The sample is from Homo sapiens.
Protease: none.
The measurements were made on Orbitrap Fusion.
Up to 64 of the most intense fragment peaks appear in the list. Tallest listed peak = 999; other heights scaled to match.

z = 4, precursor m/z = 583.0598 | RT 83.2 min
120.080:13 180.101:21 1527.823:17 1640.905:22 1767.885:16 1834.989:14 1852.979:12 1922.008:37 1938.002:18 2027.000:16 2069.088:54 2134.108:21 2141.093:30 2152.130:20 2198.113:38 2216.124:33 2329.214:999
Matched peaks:
1527.823 y_13
1640.905 y_14 +L
1834.989 y_16 +GH
1922.008 y_17 +S
2069.088 y_18 +F
2216.124 y_19 +M(+15.99)
2141.093 b_18
2198.113 b_19 +G
2152.130 y_19-64
2134.108 b_19-64
2329.214 precursor
120.080 Imm-F
Hits: {"IM(+15.99)FSGHLNDNERRVLQTIGI": "highly likely, 90%"}
Calculated mass: 2328.2008 Da
Bonds covered: 8 of 19
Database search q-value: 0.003
From protein: Importin-9 (IPO9, Q96P70)
Protein's organism: Homo sapiens
Neutral mass: 2328.210 Da